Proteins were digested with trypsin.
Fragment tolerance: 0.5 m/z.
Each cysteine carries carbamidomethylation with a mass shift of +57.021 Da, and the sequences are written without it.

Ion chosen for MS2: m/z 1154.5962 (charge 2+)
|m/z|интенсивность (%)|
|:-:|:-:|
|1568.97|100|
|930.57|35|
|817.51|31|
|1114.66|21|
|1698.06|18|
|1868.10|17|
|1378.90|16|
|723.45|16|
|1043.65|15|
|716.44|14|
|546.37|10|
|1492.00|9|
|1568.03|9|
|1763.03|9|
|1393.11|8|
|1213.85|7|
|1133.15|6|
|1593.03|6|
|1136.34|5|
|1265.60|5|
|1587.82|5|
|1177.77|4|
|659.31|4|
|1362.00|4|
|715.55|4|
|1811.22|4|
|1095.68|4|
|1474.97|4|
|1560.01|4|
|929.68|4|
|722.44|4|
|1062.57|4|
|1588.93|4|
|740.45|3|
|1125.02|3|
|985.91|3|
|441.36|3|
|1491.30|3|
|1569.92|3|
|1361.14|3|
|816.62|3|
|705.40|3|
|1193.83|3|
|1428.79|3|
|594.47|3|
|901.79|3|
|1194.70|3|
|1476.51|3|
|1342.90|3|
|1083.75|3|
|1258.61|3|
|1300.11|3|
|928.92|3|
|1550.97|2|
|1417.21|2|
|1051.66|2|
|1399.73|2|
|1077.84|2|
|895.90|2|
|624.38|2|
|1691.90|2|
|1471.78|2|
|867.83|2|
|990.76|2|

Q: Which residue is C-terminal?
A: Arginine, R.

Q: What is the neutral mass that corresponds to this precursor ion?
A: Computed: 2307.178 Da. Method: (m/z − 1.00728) × 2.

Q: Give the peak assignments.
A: y_5 = 546.37, y_6 +I = 659.31, y_7 +G = 716.44, y_8 +T = 817.51, y_9 +I = 930.57, y_10 +I = 1043.65, y_11 +A = 1114.66, y_12 +V = 1213.85, y_13 +E = 1342.90, y_14 +E = 1471.78, y_15 +P = 1568.97, y_16 +E = 1698.06, y_17 +L = 1811.22, y_18 +G = 1868.10, y_21++ +ANI = 1083.75, b_5 = 441.36, b_8 +GLE = 740.45, b_11 +PEE = 1095.68, b_13 +VA = 1265.60, b_14 +I = 1378.90, b_15 +I = 1492.00, b_16 +T = 1593.03, b_18 +GI = 1763.03, y_15-H2O = 1550.97, b_7-NH3 = 594.47, b_8-H2O = 722.44, b_8-NH3 = 723.45, b_11-H2O = 1077.84, b_12-NH3 = 1177.77, b_15-NH3 = 1474.97, y_15 13C = 1569.92

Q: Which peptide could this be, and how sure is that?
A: AAANIGLEPEEVAIITGIGCSGR(+10), probability 99%